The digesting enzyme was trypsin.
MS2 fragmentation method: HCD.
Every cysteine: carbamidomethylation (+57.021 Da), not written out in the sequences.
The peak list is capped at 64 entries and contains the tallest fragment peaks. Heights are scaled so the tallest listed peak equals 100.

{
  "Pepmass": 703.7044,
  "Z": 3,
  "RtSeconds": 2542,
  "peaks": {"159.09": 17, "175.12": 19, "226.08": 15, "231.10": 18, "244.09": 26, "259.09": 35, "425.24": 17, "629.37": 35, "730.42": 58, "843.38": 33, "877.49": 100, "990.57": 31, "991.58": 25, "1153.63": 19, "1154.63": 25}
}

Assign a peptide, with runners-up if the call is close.
EEIVENEIYIFTNINIR
Match confidence: 0.99
Competing matches: none found

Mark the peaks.
175.12 = y1 | 226.08 = int EN-H2O | 231.10 = a2 | 244.09 = int EN | 259.09 = b2 | 629.37 = y5 | 730.42 = y6 | 843.38 = b7 | 877.49 = y7 | 990.57 = y8 | 1153.63 = y9 | 1154.63 = y9 isotope

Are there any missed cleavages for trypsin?
Missed cleavages: none.

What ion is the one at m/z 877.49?
The annotation at m/z 877.49 is y7, which stands for the last 7 residues (FTNINIR), charge 1+.

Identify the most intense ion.
At m/z 877.49: y7, corresponding to the last 7 residues (FTNINIR), charge 1+.

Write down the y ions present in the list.
y1, y5, y6, y7, y8 and y9.